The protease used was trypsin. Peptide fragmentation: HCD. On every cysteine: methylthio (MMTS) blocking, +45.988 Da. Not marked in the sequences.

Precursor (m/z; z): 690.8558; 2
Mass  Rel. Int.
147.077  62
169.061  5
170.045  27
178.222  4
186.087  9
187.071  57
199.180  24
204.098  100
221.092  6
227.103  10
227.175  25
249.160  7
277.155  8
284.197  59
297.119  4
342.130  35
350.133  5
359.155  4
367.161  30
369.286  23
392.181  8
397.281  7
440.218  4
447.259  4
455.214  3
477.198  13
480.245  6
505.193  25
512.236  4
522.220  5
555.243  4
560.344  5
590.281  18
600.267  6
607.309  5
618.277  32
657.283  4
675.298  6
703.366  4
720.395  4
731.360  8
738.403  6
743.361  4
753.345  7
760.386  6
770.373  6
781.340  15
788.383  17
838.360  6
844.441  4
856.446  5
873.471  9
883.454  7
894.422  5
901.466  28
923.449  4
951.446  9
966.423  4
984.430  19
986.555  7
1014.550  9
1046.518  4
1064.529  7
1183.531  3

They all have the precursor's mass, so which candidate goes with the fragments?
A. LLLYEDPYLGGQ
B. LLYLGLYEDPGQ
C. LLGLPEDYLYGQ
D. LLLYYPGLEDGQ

Choose C, LLGLPEDYLYGQ. The counts of b and y ions that match are 4 for A, 4 for B, 11 for C and 4 for D.

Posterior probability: 99%
Ion assignments: 147.077 (y1 +Q) | 204.098 (y2 +G) | 367.161 (y3 +Y) | 480.245 (y4 +L) | 984.430 (y8) | 227.175 (b2 +LL) | 284.197 (b3 +G) | 397.281 (b4 +L) | 738.403 (b7 +PED) | 901.466 (b8 +Y) | 1014.550 (b9 +L) | 186.087 (y2-H2O) | 187.071 (y2-NH3) | 350.133 (y3-NH3) | 966.423 (y8-H2O) | 720.395 (b7-H2O) | 883.454 (b8-H2O) | 199.180 (a2) | 369.286 (a4) | 873.471 (a8) | 986.555 (a9) | 221.092 (internal-YG) | 227.103 (internal-PE) | 249.160 (internal-YL-CO) | 277.155 (internal-YL) | 342.130 (internal-PED) | 392.181 (internal-DYL) | 440.218 (internal-YLY) | 455.214 (internal-LPED) | 505.193 (internal-PEDY) | 555.243 (internal-DYLY) | 618.277 (internal-PEDYL) | 781.340 (internal-PEDYLY)